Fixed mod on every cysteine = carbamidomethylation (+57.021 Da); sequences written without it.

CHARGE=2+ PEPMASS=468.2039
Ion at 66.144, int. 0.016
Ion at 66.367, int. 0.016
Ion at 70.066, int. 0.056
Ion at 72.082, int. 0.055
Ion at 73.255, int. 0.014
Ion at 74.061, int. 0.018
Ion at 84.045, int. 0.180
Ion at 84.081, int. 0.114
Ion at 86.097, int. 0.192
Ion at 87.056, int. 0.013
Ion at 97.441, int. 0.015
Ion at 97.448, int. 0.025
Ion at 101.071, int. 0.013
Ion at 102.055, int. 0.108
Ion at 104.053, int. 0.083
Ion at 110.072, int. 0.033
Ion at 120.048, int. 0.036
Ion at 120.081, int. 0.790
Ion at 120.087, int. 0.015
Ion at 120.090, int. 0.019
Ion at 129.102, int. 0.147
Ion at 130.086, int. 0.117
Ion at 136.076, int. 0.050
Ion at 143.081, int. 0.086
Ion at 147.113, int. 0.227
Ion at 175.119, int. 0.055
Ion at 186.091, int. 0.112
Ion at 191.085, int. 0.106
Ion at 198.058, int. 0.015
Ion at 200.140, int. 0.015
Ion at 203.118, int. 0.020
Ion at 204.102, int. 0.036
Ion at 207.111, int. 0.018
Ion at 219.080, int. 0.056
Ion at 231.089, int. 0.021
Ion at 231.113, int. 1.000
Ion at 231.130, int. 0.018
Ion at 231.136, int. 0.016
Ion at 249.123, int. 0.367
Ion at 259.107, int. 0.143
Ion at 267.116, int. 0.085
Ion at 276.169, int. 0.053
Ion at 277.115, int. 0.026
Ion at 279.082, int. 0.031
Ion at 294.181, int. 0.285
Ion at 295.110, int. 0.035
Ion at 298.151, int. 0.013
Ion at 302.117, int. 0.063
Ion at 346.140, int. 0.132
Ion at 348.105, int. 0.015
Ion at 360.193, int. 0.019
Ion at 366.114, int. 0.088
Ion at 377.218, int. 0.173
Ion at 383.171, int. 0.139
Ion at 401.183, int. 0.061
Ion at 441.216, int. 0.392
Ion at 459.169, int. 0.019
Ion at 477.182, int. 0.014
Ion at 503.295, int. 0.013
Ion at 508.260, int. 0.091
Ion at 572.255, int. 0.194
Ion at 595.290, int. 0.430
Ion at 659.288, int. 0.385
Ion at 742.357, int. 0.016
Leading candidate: EFSMM(ox)FK 0.99
Molecular formula: C42H62N8O12S2
Error: +0.4 ppm
Explained intensity: 68%
Bond coverage: 5 of 6
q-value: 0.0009
Source protein: Spectrin alpha chain, non-erythrocytic 1 (Sptan1, P16546)
Marked peaks: 84.045 = imm. E-H2O, 84.081 = imm. K-NH3, 102.055 = a1, 104.053 = imm. M, 120.081 = imm. F, 129.102 = y1-H2O, 130.086 = y1-NH3, 147.113 = y1, 191.085 = int(SM-CO), 219.080 = int(SM), 249.123 = a2, 259.107 = b2-H2O, 267.116 = int(M(ox)F-CO), 276.169 = y2-H2O, 277.115 = b2, 279.082 = int(MM(ox)), 294.181 = y2, 295.110 = int(M(ox)F), 346.140 = b3-H2O, 348.105 = int(SMM(ox)-H2O), 366.114 = int(SMM(ox)), 377.218 = y3-CH4SO, 441.216 = y3, 477.182 = b4-H2O, 508.260 = y4-CH4SO, 572.255 = y4, 595.290 = y5-CH4SO, 659.288 = y5, 742.357 = y6-CH4SO

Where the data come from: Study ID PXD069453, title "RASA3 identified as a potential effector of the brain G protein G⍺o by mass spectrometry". Sample: Mus musculus. The sample: material: whole brain lysate immunoprecipitate; treatment: control IgG IP; extract: gel plug in-gel tryptic digest. Proteolysis was carried out with trypsin. Setup: Q Exactive Plus, HCD.